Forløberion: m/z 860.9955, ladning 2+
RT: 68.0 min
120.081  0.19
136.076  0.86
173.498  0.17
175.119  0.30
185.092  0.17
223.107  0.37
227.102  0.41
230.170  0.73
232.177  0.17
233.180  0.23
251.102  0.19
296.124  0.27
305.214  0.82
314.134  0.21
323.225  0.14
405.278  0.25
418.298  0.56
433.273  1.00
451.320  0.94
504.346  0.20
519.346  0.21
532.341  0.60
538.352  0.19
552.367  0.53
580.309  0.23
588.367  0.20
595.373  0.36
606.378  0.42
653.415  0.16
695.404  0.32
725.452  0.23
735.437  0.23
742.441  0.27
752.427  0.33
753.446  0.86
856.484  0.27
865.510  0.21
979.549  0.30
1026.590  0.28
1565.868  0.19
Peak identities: F immonium 120.081 | Y immonium 136.076 | cleaved tag 305.214 | a1 405.278 | b1 433.273 | y1 451.320 | a2 504.346 | b2 532.341 | y2 538.352 | y3 595.373 | b3 695.404 | y4 742.441 | b4 752.427 | y5 856.484 | b5 865.510 | b6 979.549 | y7 1026.590
Best match: (tmtpro)-QVYGLNFGSK(tmtpro)
Estimated confidence: confident, 99%
Elemental formula: C67[13C]14H127N15[15N]4O21; Matched intensity: 51%; Bond coverage: 9 of 9; Protein match: ENAH, actin regulator (Enah, A0A8I6GMP8); Residues: 85-94; Taxon: Rattus norvegicus; Residues whose order the peaks leave open: none

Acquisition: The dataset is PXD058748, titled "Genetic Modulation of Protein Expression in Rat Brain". Species of origin: Rattus norvegicus. Sample conditions: material: whole brain. The proteins underwent trypsin digestion. The peptide ions were fragmented by HCD; the mass spectrometer was Orbitrap Fusion.